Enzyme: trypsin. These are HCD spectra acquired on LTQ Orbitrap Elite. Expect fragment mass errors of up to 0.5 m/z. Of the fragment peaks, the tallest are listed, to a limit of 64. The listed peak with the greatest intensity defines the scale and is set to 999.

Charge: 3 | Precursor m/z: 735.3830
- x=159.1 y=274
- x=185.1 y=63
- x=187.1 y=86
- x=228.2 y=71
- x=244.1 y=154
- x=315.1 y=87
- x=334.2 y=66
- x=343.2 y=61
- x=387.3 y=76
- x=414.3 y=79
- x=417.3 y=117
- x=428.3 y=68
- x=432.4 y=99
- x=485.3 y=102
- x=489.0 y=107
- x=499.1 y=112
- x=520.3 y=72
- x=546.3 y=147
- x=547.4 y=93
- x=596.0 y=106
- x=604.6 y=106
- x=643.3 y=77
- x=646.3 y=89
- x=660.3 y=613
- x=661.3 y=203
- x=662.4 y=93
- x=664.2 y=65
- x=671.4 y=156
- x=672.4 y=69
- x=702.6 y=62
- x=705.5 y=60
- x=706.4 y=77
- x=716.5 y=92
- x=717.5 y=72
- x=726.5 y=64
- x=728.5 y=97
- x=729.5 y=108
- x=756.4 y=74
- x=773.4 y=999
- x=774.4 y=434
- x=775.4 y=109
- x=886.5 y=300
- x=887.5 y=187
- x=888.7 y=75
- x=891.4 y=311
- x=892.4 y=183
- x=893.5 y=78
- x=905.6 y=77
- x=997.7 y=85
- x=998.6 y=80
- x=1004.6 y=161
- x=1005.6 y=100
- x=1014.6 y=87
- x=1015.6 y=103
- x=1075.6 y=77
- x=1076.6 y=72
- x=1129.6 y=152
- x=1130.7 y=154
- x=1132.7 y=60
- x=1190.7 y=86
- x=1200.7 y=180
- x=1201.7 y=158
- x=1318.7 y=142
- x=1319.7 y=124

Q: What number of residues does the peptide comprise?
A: 20 amino acid residues.

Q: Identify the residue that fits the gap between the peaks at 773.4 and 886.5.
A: Subtraction gives 113.1, which matches the residue mass of leucine or isoleucine (L/I) (113.1).

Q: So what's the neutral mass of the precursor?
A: 2203.127 Da, calculated as (m/z − 1.00728) × 3.

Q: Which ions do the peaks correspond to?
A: y4 at 417.3, y5 at 546.3, y6 at 660.3, y7 at 773.4, y7++ at 387.3, y8 at 886.5, y9 at 1014.6, y10 at 1129.6, y11 at 1200.7, y19+++ at 702.6, b3 at 343.2, b4 at 414.3, b5 at 485.3, b6 at 671.4, b7 at 728.5, b8 at 891.4, b9 at 1004.6, b10 at 1075.6, b11 at 1190.7, b11++ at 596.0, b12 at 1318.7, b13++ at 716.5, y7-NH3 at 756.4, y9-NH3 at 997.7, precursor-H2O+++ at 729.5, immonium W at 159.1, y6 M+1 at 661.3, b6 M+1 at 672.4, y7 M+1 at 774.4, y8 M+1 at 887.5, b8 M+1 at 892.4, b9 M+1 at 1005.6, y11 M+1 at 1201.7, b12 M+1 at 1319.7

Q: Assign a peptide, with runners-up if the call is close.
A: VKDAAWGYIADQILNENGVK
Probability: 0.99

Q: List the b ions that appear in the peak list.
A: b3, b4, b5, b6, b7, b8, b9, b10, b11, b12 and b13.

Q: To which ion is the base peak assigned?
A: Peak at m/z 773.4, assigned y7: the last 7 residues (LNENGVK), charge 1+.

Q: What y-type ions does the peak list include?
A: y4, y5, y6, y7, y8, y9, y10, y11 and y19.